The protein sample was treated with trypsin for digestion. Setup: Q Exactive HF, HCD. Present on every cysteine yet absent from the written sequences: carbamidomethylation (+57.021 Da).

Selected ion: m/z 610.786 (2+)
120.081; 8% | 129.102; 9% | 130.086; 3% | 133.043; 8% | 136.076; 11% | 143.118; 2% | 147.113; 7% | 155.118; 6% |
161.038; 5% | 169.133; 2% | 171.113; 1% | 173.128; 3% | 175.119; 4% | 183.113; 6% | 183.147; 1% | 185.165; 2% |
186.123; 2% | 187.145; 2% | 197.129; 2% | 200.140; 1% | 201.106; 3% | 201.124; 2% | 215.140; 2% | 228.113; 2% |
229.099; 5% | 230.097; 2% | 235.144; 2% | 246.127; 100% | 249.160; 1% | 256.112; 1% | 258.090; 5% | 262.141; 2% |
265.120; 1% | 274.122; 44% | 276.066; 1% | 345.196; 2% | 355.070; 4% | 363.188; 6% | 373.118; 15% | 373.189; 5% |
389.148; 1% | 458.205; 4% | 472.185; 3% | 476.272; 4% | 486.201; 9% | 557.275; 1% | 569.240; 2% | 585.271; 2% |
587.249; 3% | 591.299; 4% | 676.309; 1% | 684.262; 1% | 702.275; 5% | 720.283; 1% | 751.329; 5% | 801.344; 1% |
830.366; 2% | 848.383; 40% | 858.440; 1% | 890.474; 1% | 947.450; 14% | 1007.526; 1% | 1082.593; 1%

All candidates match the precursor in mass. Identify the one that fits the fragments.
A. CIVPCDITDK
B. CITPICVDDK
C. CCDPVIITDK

Best fit: A

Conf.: secure, 99%
Fragment ions:
246.127 → a(2)
274.122 → b(2)
848.383 → y(7)
373.118 → int(PCD)
947.450 → y(8)
129.102 → y(1)-H2O
486.201 → int(PCDI)
133.043 → a(1)
147.113 → y(1)
363.188 → y(3)
702.275 → int(PCDITD)
373.189 → b(3)
258.090 → int(PC)
751.329 → y(6)
476.272 → y(4)
591.299 → y(5)
130.086 → y(1)-NH3
472.185 → int(VPCD)
587.249 → int(PCDIT)
830.366 → y(7)-H2O
262.141 → y(2)
345.196 → a(3)
197.129 → int(VP)
230.097 → int(PC-CO)
169.133 → int(VP-CO)
187.145 → int(IT-CO)
215.140 → int(IT)
276.066 → int(CD)
256.112 → b(2)-H2O
389.148 → int(CDI)